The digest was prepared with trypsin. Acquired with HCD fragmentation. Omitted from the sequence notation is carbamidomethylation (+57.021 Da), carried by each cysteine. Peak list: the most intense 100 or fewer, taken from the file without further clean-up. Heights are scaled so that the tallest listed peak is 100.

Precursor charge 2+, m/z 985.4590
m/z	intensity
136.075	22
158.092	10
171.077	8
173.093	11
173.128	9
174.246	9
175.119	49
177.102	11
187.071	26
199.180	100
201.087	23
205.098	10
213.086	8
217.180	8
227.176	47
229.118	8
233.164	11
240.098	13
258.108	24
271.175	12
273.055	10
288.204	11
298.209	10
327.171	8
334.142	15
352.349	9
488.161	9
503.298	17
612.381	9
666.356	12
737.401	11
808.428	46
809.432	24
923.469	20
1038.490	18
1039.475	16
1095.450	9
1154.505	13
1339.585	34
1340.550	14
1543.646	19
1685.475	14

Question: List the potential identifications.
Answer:
- LIAEGFGEDDDAAYSQLR, probability 99%

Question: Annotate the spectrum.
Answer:
136.075,imm. Y
158.092,y1-NH3
173.093,internal AE-CO
175.119,y1
177.102,internal GF-CO
187.071,internal EG
199.180,a2
201.087,internal AE
205.098,internal GF
227.176,b2
240.098,internal AEG-H2O
258.108,internal AEG
271.175,y2-NH3
288.204,y2
298.209,b3
334.142,internal EGF
503.298,y4
666.356,y5
737.401,y6
808.428,y7
809.432,y7 isotope
923.469,y8
1038.490,y9
1339.585,y12
1543.646,y14

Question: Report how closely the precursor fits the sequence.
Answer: The computed m/z is 985.4605; the error is therefore -1.5 ppm.

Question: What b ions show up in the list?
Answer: b2 and b3.

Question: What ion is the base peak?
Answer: m/z 199.180 is due to a2, that is, the first 2 residues (LI), charge 1+, minus CO.

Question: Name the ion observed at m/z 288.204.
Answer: Peak m/z 288.204 -> y2: the last 2 residues (LR), charge 1+.